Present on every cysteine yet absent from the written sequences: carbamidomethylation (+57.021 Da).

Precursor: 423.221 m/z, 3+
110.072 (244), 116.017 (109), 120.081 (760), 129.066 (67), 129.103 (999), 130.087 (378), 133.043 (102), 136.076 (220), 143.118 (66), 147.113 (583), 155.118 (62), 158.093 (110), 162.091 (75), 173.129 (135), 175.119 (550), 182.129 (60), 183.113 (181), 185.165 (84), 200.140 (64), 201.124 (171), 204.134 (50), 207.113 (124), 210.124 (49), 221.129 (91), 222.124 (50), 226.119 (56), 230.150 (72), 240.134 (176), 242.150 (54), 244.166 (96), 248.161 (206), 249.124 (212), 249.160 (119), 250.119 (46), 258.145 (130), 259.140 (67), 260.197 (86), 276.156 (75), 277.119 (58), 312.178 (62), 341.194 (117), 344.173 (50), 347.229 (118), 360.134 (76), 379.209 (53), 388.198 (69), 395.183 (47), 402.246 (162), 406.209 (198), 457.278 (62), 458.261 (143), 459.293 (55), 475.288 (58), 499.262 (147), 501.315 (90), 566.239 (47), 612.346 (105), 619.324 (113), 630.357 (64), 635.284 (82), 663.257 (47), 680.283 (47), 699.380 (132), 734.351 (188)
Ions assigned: 147.113: y1 +K | 248.161: y2 +T | 347.229: y3 +V | 475.288: y4 +Q | 406.209: b3 +KNY | 566.239: b4 +C | 680.283: b5 +N | 129.103: y1-H2O | 130.087: y1-NH3 | 230.150: y2-H2O | 457.278: y4-H2O | 458.261: y4-NH3 | 226.119: b2-NH3 | 388.198: b3-H2O | 663.257: b5-NH3 | 133.043: imm C(cam) | 136.076: imm Y
Possible identities: {"KNYCNIQVTK": 0.99}
Cleavages seen: 7 of 9
Order not shown by the fragments: K1-Y3

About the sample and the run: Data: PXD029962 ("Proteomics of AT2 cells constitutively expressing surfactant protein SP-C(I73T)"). The sample is from Mus musculus. Experimental condition: strain: C57BL/6J; material: isolated lung alveolar type 2 cells; genotype: Sftpc I73T knock-in with Emc3 deletion in AT2 cells (I73T/CreERT;Emc3 flox/flox). Protease used: trypsin. Spectra from Q Exactive HF, fragmentation method HCD.